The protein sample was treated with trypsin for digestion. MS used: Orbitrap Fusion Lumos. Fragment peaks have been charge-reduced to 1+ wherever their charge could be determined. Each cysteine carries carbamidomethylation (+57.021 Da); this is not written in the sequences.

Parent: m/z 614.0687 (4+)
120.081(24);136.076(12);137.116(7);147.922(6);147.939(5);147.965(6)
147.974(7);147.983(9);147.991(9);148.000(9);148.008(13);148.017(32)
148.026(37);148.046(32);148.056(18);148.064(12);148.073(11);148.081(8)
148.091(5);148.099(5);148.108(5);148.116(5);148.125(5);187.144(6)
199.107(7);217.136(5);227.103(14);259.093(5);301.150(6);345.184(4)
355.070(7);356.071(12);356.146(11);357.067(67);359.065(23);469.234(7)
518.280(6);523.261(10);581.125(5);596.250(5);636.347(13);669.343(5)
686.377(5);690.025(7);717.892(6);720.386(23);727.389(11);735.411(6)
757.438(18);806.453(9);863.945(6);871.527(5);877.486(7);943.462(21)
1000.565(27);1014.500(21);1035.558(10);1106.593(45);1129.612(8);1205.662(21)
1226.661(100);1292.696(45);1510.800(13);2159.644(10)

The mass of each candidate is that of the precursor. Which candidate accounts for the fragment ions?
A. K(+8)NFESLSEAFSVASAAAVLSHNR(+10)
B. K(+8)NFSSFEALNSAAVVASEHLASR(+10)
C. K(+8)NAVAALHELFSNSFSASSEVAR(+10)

A
Tally of matched b and y ions: 16 for A, 0 for B and 0 for C.

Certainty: 99%
Peak assignments: 120.081 = immonium F, 301.150 = ASAA internal, 518.280 = y10++, 523.261 = y4+, 636.347 = y5+, 720.386 = y14++, 727.389 = b6+, 735.411 = y6+, 806.453 = y7+, 863.945 = y17++, 877.486 = y8+, 943.462 = b8+, 1014.500 = b9+, 1035.558 = y10+, 1106.593 = y11+, 1205.662 = y12+, 1292.696 = y13+, 1510.800 = y15+